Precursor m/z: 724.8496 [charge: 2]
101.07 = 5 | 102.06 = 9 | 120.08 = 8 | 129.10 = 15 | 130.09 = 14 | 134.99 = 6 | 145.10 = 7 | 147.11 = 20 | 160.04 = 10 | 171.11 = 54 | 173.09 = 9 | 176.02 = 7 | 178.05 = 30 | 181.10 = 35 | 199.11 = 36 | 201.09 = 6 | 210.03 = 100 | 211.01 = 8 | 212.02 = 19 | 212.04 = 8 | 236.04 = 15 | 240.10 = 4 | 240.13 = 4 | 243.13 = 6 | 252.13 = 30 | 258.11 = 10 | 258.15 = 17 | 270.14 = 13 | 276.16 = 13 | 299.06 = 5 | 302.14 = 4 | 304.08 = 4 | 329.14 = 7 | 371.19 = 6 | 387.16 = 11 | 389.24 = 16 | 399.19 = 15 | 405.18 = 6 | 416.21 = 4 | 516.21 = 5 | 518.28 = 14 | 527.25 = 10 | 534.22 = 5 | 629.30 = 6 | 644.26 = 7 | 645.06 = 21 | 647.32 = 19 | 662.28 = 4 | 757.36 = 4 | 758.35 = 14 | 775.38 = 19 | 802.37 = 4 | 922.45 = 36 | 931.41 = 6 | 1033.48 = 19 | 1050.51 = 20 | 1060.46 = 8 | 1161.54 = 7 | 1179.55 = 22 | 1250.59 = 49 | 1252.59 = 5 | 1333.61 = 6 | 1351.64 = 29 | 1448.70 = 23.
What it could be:
1. PTAEQFQEELEK [99%]
Error: +1.1 ppm
Matched intensity: 71%
Cleavages seen: 11 of 11
Observed mass: 1447.685 Da
Residues the ladder does not order: none
Assignments: Q immonium 101.07, E immonium 102.06, F immonium 120.08, y1-H2O+ 129.10, y1-NH3+ 130.09, int(TA-CO) 145.10, y1+ 147.11, a2+ 171.11, int(TA) 173.09, b2-H2O+ 181.10, b2+ 199.11, int(AE) 201.09, int(EQ-H2O) 240.10, int(EL) 243.13, b3-H2O+ 252.13, int(EQ) 258.11, y2-H2O+ 258.15, b3+ 270.14, y2+ 276.16, int(TAE) 302.14, int(AEQ) 329.14, a4+ 371.19, y3+ 389.24, b4+ 399.19, int(EQF) 405.18, y4+ 518.28, b5+ 527.25, int(FQEE) 534.22, y5+ 647.32, y6-H2O+ 757.36, y6-NH3+ 758.35, y6+ 775.38, b7+ 802.37, y7+ 922.45, b8+ 931.41, y8-NH3+ 1033.48, y8+ 1050.51, b9+ 1060.46, y9-H2O+ 1161.54, y9+ 1179.55, y10+ 1250.59, y11-H2O+ 1333.61, y11+ 1351.64, prec+ 1448.70

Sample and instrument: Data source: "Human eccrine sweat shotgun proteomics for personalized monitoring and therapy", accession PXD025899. The sample was taken from Homo sapiens. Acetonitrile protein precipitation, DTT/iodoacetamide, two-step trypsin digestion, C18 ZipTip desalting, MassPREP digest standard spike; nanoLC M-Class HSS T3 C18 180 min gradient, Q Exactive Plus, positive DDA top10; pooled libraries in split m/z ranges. Conditions of this sample: material: eccrine sweat; clinical group: healthy. The enzyme used for digestion was trypsin. The instrument was Q Exactive Plus. The peak lists were processed by MaxQuant, which moves fragments of known charge to their 1+ m/z.